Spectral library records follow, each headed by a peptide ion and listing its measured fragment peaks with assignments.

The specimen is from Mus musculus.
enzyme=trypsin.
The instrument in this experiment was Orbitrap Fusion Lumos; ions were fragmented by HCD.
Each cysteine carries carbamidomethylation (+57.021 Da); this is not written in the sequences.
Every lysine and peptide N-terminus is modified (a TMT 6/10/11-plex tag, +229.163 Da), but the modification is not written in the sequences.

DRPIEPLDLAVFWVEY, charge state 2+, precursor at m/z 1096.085
120.081	7	F immonium
136.075	6	Y immonium
159.092	28	W immonium
175.086	6	?
178.308	19	?
182.081	6	y1
183.149	4	?
201.123	7	int. LD-28
229.118	6	int. LD
230.170	13	intact tag
247.107	4	?
258.159	10	?
293.112	7	y2-18
306.160	6	int. FW-28
326.171	9	int. PLD
334.154	10	int. FW
345.196	4	b1
359.212	7	?
376.275	6	?
406.744	5	?
420.742	8	?
458.282	5	?
459.275	8	?
469.267	6	?
484.271	4	b2-17
501.298	7	b2
511.814	4	?
534.324	7	?
574.319	4	b8-18^2+
574.820	4	b8-18^2+ M+1
583.324	100	b8^2+
620.398	4	?
639.373	6	?
639.866	37	b9^2+
640.367	40	b9^2+ M+1
661.386	5	?
666.413	5	?
672.376	8	?
675.383	48	b10^2+
675.885	55	b10^2+ M+1
694.408	6	b4-17
724.918	6	b11^2+
725.418	14	?
795.454	4	?
812.480	4	a5
823.451	12	b5-17
840.480	12	b5
894.477	7	?
922.470	7	?
1009.517	6	?
1035.556	4	?
1148.611	5	b8-17
1149.616	6	b8-17 M+1
1165.639	32	b8
1278.726	4	b9
1321.769	8	a10
1322.769	12	a10 M+1
1349.760	10	b10
1350.763	11	b10 M+1
1420.837	10	?
1421.836	11	?
1567.900	7	?
1568.904	14	?
1596.898	4	?
Confidence: 99%

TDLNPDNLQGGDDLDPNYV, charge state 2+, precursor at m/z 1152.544
121.440	4	?
134.244	4	?
135.105	4	?
136.076	9	Y immonium
137.058	4	?
153.762	4	?
158.674	5	?
167.081	18	?
168.065	6	?
170.361	5	?
173.149	5	?
178.304	19	?
178.311	33	?
180.244	5	?
184.108	16	?
195.076	14	?
212.103	97	?
213.086	12	?
216.934	6	?
230.170	27	intact tag
250.118	16	?
278.113	16	?
281.149	13	y2
309.118	9	?
327.129	25	int. NPD
330.144	18	?
331.217	10	b1
347.170	9	?
361.683	6	?
373.151	6	?
375.165	18	int. PNY
423.188	6	?
429.213	10	?
446.244	100	b2
456.135	6	?
475.218	10	y4-17
492.244	7	y4
512.249	6	?
559.327	33	b3
601.348	9	?
628.350	9	?
645.376	19	a4
654.670	7	?
673.370	85	b4
683.257	7	?
693.258	6	?
810.878	6	?
885.451	40	b6
928.077	6	?
971.493	7	a7
972.501	10	?
982.471	9	b7-17
999.494	26	b7
1000.494	28	b7 M+1
1112.580	8	b8
1113.579	11	b8 M+1
1204.514	8	?
1221.337	7	?
1241.636	11	?
1572.530	7	?
1585.733	9	?
1636.884	8	?
1760.477	7	?
1997.660	7	?
Confidence: 99%

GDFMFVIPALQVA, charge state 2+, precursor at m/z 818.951
120.081	33	F immonium
134.590	6	?
136.076	10	?
141.102	10	?
159.092	86	?
161.865	6	?
162.037	7	?
166.461	7	?
169.097	11	?
175.485	7	?
178.308	70	?
183.112	11	?
183.149	17	?
185.128	9	?
187.086	8	?
188.913	7	?
201.123	11	?
205.137	7	?
211.144	20	?
213.087	6	?
227.102	9	?
228.135	8	?
230.170	54	intact tag
230.438	7	?
242.662	7	?
245.076	10	?
271.891	8	?
291.277	8	?
299.171	8	y3-18
302.071	8	?
351.935	8	?
358.229	14	?
368.968	8	?
376.275	17	?
377.238	10	?
377.851	8	?
402.218	19	b2
489.362	8	?
490.323	8	?
492.264	22	?
549.286	10	b3
560.725	9	?
589.391	10	?
593.312	17	?
636.307	12	?
680.325	37	b4
692.377	15	?
730.391	17	?
758.427	10	?
769.501	14	?
799.399	25	a5
822.424	18	?
827.394	63	b5
843.476	22	?
844.478	31	?
926.464	51	b6
936.450	48	?
937.453	100	?
956.561	22	?
957.563	41	?
1039.547	23	b7
1057.529	10	?
1084.523	22	?
1578.434	11	?
Confidence: 99%

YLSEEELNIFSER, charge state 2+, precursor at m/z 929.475
100.662	5	?
110.071	6	?
110.394	5	?
112.358	5	?
113.478	5	?
116.790	5	?
120.081	7	F immonium
120.842	5	?
123.979	5	?
131.647	6	?
135.852	7	?
136.076	11	Y immonium
142.151	6	?
157.096	7	?
159.091	8	?
166.909	6	?
175.119	26	y1
178.309	64	?
201.123	10	?
227.102	8	?
228.133	9	?
230.170	100	intact tag
248.180	10	?
263.871	8	?
270.167	9	?
293.629	7	?
335.291	8	?
362.171	9	?
365.238	17	a1
371.182	9	?
376.276	13	?
393.233	34	b1
473.765	8	?
506.318	24	b2
593.349	14	b3
600.240	10	?
604.296	14	?
721.055	10	?
722.391	21	b4
851.431	32	b5
980.474	35	b6
1093.561	12	b7
1158.990	9	?
1207.601	20	b8
1343.349	9	?
1352.630	13	y11
1369.102	9	?
1388.374	9	?
1628.792	11	?
1700.805	15	?
Confidence: 99%

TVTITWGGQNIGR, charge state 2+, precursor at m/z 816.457
158.093	9	y1-17
159.092	15	W immonium
173.150	10	?
175.119	26	y1
186.153	7	?
188.160	11	?
215.114	8	y2-17
226.118	9	?
228.134	6	int. NI
230.170	100	intact tag
232.140	9	y2
243.109	7	int. QN
263.139	8	?
287.191	16	?
288.134	7	int. TW
301.207	9	?
303.223	29	a1
331.218	74	b1
345.224	8	y3
357.152	7	int. GGQN
376.275	14	?
402.291	14	a2
414.291	8	?
430.286	38	b2
442.240	21	y4-17
453.209	7	?
459.267	7	y4
470.235	8	?
487.308	13	?
513.323	16	b3-18
531.334	58	b3
600.335	8	?
616.422	12	a4
617.328	8	?
626.407	8	b4-18
644.348	7	y6
644.418	35	b4
684.342	7	y7-17
701.369	19	y7
701.437	9	?
727.455	20	b5-18
730.411	7	?
745.465	48	b5
776.380	7	?
794.442	8	?
844.454	8	?
887.447	27	y8
913.532	7	b6-18
988.495	36	y9
988.565	8	b7
1045.585	10	b8
1101.582	23	y10
1158.601	8	?
1202.626	38	y11
1301.695	34	y12
1358.715	8	?
1402.741	20	?
1430.755	8	?
1456.760	6	?
1459.772	9	?
1473.776	21	?
1474.774	33	?
1475.777	39	?
1476.789	43	?
Confidence: 99%